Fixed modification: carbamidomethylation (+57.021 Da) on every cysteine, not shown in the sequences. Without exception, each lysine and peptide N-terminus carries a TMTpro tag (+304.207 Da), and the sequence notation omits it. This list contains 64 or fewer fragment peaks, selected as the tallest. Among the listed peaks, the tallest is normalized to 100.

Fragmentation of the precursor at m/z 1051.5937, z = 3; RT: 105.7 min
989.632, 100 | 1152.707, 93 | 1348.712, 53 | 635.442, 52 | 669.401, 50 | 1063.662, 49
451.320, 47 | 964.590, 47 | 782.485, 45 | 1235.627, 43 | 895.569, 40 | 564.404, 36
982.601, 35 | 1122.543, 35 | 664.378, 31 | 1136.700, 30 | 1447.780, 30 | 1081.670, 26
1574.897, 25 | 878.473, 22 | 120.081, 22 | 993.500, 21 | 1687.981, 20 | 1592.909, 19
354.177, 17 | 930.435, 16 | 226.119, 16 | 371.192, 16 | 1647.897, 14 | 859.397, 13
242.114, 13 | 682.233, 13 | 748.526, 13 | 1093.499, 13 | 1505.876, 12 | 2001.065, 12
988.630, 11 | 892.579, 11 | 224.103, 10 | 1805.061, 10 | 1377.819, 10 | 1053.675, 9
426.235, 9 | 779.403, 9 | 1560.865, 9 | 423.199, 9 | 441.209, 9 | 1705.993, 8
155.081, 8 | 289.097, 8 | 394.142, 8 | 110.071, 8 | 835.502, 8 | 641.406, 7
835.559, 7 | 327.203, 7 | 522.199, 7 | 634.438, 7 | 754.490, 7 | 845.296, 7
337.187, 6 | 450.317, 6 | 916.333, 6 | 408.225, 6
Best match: LNHLLSVAPQQSLVLLEDVDAAFLSR - 99%
Monoisotopic mass: 3151.7566 Da; Matched intensity: 63%; Bonds covered: 17 of 25; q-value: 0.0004; Protein match: Mitochondrial chaperone BCS1 (Bcs1l, A6JVV4); Residues: 266-291; Species: Rattus norvegicus; Neutral mass: 3151.759 Da; Residues the ladder does not order: L1-H3, P9-Q10, A21-R26
Peaks accounted for: 110.071 (imm. H), 120.081 (imm. F), 226.119 (internal PQ), 354.177 (internal PQQ), 441.209 (internal PQQS), 641.406 (a3), 664.378 (y6), 669.401 (b3), 754.490 (a4), 779.403 (y7), 782.485 (b4), 878.473 (y8), 895.569 (b5), 964.590 (b6-H2O), 982.601 (b6), 993.500 (y9), 1053.675 (a7), 1063.662 (b7-H2O), 1081.670 (b7), 1122.543 (y10), 1152.707 (b8), 1235.627 (y11), 1348.712 (y12), 1377.819 (b10), 1447.780 (y13), 1505.876 (b11), 1560.865 (y14), 1574.897 (b12-H2O), 1592.909 (b12), 1647.897 (y15), 1687.981 (b13-H2O), 1705.993 (b13), 1805.061 (b14), 2001.065 (y18)

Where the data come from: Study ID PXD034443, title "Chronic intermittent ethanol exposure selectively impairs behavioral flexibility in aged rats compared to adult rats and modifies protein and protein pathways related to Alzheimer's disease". Origin (species): Rattus norvegicus. Sample conditions: material: hippocampus; time: young adult (8 weeks old at start); tmt mix: ethanol gavage and water gavage rats; fraction: 13. enzyme=trypsin. Data were collected on Q Exactive HF.